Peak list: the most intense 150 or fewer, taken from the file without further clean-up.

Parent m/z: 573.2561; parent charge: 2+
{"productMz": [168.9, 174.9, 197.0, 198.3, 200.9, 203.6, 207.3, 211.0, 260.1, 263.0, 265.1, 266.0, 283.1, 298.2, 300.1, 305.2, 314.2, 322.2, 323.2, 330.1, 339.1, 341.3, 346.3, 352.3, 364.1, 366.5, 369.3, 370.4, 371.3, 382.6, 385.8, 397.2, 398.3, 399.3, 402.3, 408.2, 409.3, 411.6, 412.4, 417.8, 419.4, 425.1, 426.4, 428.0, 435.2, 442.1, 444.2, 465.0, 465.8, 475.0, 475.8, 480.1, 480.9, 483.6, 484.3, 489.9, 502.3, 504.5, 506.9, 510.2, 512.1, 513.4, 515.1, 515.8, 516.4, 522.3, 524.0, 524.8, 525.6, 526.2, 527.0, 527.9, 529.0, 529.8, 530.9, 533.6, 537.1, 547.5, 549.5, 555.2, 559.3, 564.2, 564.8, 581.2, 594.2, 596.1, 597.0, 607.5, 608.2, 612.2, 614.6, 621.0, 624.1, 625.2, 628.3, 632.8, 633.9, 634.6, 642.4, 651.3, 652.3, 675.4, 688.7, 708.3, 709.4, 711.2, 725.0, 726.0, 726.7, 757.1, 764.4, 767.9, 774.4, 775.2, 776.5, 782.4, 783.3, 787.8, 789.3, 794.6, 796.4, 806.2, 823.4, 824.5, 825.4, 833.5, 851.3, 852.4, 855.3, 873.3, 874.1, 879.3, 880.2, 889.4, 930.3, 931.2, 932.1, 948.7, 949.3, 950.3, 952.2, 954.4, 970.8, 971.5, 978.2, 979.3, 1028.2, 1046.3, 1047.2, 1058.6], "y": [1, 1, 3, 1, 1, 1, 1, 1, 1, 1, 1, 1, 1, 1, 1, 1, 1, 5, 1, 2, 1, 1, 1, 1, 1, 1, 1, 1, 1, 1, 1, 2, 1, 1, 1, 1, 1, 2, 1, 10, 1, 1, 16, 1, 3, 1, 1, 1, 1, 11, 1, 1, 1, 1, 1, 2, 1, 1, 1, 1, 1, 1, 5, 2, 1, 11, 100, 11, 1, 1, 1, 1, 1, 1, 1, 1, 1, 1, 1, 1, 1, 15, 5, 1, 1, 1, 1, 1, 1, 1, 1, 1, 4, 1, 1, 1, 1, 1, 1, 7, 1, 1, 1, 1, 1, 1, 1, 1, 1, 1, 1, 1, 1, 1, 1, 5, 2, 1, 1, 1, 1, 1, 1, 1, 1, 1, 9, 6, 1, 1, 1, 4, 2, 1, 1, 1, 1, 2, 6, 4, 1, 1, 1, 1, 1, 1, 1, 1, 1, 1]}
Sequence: VPS[Phospho]MESLFR
Estimated confidence: high, 99%
Other contenders: none
Modified residues: phosphorylation on S3 | Molecular formula: C47H77N12O17PS | Calculated mass: 1144.4988 Da | Matched intensity: 37% | Bond coverage: 6 of 8 | Protein: Golgin subfamily A member 4 (Golga4, Q91VW5) | Position in protein: 91-99
Ion assignments:
197.0  b2
322.2  y2
397.2  b4-98
398.3  b4-98 isotope
426.4  y7-98(2+)
435.2  y3
475.0  y8-98(2+) or y7(2+)
522.3  y4
564.2  parent-18(2+)
624.1  b5
625.2  b5 isotope
651.3  y5
652.3  y5 isotope
782.4  y6
783.3  y6 isotope
851.3  y7-98
852.4  y7-98 isotope
949.3  y7
950.3  y7 isotope

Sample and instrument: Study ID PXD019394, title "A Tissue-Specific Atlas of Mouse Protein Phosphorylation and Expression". Sample source (organism): Mus musculus. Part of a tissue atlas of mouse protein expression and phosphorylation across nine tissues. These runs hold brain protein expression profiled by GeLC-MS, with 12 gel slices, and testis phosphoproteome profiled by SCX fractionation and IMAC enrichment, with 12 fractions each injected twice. Recorded for this sample: run type: fraction series; material: testis; extract: phosphopeptides, SCX-IMAC enrichment; fraction: 4. Digest: trypsin. Acquisition details: instrument LTQ Orbitrap, fragmentation CID. Low-resolution MS/MS; allow 0.5 m/z on fragment masses.